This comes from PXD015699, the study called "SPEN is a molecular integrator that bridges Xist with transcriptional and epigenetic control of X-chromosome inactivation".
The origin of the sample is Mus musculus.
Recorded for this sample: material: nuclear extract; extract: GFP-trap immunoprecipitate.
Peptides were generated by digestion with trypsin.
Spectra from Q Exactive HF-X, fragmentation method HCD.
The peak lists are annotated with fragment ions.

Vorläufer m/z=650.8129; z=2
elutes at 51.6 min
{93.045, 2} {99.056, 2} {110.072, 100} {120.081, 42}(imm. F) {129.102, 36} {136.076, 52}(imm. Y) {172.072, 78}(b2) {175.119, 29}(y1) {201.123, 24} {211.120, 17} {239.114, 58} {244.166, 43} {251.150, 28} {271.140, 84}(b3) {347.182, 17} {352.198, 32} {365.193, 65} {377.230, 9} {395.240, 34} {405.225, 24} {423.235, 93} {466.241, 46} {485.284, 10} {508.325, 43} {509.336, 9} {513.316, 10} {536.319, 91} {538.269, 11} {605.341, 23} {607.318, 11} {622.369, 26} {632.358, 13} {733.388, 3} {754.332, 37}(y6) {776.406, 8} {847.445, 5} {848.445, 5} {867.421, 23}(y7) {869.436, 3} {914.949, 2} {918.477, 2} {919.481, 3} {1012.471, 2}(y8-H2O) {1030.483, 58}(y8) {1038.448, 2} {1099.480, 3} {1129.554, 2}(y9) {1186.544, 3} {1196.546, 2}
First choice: NGVYISEESFR
Match confidence: almost certain, 99%
PTMs: none | Calculated monoisotopic mass: 1299.6095 Da | Intensity explained: 31% | Protein: Kinesin-like protein KIF11 (Kif11, Q6P9P6) | Measured neutral mass: 1299.611 Da | Residues the ladder does not order: N1-G2, S6-F10